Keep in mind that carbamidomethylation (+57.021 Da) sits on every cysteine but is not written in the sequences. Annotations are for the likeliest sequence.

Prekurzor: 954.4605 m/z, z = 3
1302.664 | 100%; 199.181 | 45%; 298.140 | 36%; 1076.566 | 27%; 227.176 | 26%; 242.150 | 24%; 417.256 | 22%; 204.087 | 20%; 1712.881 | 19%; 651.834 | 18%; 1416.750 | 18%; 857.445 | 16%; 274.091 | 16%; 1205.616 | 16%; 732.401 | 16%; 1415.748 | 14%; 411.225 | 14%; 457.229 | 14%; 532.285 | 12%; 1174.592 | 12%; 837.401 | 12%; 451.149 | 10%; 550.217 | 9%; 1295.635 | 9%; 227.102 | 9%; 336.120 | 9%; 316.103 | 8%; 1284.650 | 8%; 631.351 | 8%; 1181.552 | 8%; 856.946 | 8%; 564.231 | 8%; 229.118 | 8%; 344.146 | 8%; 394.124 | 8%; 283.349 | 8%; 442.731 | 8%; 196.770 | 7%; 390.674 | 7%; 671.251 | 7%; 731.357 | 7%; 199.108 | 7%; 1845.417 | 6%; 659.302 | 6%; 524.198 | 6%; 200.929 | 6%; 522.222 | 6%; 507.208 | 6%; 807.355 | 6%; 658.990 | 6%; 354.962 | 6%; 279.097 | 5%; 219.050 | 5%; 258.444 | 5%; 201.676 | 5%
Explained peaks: 417.256 is y3 | 532.285 is y4 | 631.351 is y5 | 732.401 is y6 | 1076.566 is y10 | 1205.616 is y11 | 1302.664 is y12 | 651.834 is y12^2 | 1415.748 is y13 | 1712.881 is y16 | 856.946 is y16^2 | 227.176 is b2 | 457.229 is b4 | 1284.650 is y12-18 | 659.302 is b6-18 | 199.181 is a2 | 199.108 is int. EP-28 | 227.102 is int. EP | 229.118 is int. ID | 279.097 is int. DY | 298.140 is int. EPA | 336.120 is int. DYG | 344.146 is int. IDD | 394.124 is int. DDY | 411.225 is int. PAEL | 451.149 is int. DDYG | 507.208 is int. IDDY | 1416.750 is y13 iso1
Best hit: LIDDYGVEDEPAELPEGSSLTVDNKR - 0.90
Formula: C122H193N31O48
Theoretical neutral mass: 2860.3614 Da
Intensity explained: 67%
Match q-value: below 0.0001
Species: Dicentrarchus labrax
Neutral mass: 2860.360 Da
Order not shown by the fragments: Y5-E10, P11-E13, G17-L20, N24-R26

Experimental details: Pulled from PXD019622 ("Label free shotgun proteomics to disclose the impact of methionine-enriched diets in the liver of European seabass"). Organism: Dicentrarchus labrax. Experimental condition: material: liver; time: 85 days of feeding. The protease used was trypsin. For these measurements the instrument was Q Exactive.